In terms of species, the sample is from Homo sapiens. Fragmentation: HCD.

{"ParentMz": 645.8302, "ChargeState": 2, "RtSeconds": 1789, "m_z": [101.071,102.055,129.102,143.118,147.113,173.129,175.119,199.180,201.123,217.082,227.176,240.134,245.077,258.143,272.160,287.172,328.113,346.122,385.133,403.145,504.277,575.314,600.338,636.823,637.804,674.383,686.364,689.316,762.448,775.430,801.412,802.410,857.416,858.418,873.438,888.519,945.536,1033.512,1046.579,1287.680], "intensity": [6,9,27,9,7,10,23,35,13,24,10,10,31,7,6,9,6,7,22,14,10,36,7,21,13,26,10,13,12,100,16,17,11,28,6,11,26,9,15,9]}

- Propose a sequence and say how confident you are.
  DETGITVASLER
Confidence: high
Other candidates: -

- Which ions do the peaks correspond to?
  m/z 175.12: y1
m/z 504.28: y4
m/z 575.31: y5
m/z 674.38: y6
m/z 775.43: y7
m/z 888.52: y8
m/z 945.54: y9
m/z 1046.58: y10
m/z 245.08: b2
m/z 346.12: b3
m/z 403.15: b4
m/z 328.11: b3-18
m/z 385.13: b4-18
m/z 217.08: a2
m/z 636.82: parent-18(2+)
m/z 173.13: internal-TV-28
m/z 201.12: internal-TV
m/z 240.13: internal-VAS-18
m/z 258.14: internal-VAS
m/z 272.16: internal-TGI
m/z 102.06: Imm-E

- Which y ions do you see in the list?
  y1, y4, y5, y6, y7, y8, y9 and y10.

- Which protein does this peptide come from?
  Zinc finger CCCH domain-containing protein 15 (ZC3H15, Q8WU90), residues 343 to 354.